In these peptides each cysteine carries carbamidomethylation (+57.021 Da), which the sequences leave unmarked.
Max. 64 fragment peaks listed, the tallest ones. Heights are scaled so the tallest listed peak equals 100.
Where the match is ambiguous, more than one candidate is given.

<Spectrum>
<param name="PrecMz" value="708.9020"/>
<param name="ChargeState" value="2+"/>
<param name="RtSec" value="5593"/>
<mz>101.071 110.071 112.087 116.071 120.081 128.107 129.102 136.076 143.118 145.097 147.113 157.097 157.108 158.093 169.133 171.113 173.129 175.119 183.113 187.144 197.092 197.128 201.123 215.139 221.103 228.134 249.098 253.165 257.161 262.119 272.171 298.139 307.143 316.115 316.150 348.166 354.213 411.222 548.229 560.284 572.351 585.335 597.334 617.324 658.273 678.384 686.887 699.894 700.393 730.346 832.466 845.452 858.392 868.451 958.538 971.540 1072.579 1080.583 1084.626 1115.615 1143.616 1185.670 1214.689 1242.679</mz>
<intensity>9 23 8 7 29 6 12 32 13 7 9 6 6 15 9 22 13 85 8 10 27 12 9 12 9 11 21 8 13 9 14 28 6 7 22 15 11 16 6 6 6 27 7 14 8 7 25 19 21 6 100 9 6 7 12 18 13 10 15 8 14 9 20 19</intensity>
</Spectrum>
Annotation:
mz,ion
175.12,y1 +R
572.35,y5
832.47,y7 +PY
316.15,b3 +(+42.01)-TAT
585.34,b5 +LR
845.45,b7 +PY
958.54,b8 +L
1072.58,b9 +N
1143.62,b10 +A
1242.68,b11 +V
157.11,y1-H2O
158.09,y1-NH3
257.16,y2-NH3
971.54,y8-NH3
1084.63,y9-NH3
1185.67,y10-NH3
197.09,b2-H2O
298.14,b3-H2O
411.22,b4-H2O
116.07,a1
1115.62,a10
1214.69,a11
699.89,precursor-H2O²⁺
700.39,precursor-NH3²⁺
143.12,int(AV-CO)
171.11,int(AV)
187.14,int(TL-CO)
197.13,int(TL-H2O)
215.14,int(TL)
228.13,int(LN)
112.09,Imm-R-NH3
136.08,Imm-Y
What it could be: {"(+42.01)-TATLRPYLNAVR": "very high, 99%"}
Modified residues: acetylation on the N-terminus | Elemental formula: C63H105N19O18 | Share of listed intensity explained: 65% | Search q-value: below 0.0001 | Residues whose order the peaks leave open: T1-T3, L4-R5, P6-Y7

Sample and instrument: The sample was taken from Dicentrarchus labrax. The digest was prepared with trypsin. Tandem mass spectra were obtained on Q Exactive.